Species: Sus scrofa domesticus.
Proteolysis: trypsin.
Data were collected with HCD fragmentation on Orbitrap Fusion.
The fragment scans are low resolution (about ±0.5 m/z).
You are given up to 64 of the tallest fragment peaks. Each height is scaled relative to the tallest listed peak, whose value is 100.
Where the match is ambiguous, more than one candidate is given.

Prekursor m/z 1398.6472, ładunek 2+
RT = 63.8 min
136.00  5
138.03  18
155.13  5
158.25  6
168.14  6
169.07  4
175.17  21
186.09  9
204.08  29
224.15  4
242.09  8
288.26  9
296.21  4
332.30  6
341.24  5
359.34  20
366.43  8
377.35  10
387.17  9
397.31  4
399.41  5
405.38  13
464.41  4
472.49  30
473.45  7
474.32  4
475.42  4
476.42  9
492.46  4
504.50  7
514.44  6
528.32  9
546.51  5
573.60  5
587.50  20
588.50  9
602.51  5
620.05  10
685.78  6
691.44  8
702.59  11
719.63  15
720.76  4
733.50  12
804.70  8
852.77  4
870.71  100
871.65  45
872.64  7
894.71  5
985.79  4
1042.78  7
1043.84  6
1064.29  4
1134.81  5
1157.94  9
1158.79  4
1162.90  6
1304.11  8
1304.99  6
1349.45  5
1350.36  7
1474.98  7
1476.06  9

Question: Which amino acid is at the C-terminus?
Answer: Arginine [R].

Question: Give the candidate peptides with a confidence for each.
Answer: VPGSYSGALC[Carbamidomethyl]GLC[Carbamidomethyl]GNFNGDPADDLALR
Confidence in the match: 99%

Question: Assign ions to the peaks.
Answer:
* 870.71 = y8
* 871.65 = y8+i
* 472.49 = y4
* 175.17 = y1
* 587.50 = y5
* 359.34 = y3
* 719.63 = b8
* 702.59 = y6
* 288.26 = y2
* 476.42 = a5
* 588.50 = y5+i
* 691.44 = a8
* 804.70 = a9
* 1042.78 = y10
* 473.45 = y4+i
* 1474.98 = y14
* 504.50 = b5
* 158.25 = y1-NH3
* 1162.90 = b12
* 1134.81 = a12
* 1349.45 = y26(2+)
* 341.24 = b4
* 573.60 = b6-H2O
* 985.79 = y9
* 720.76 = b8+i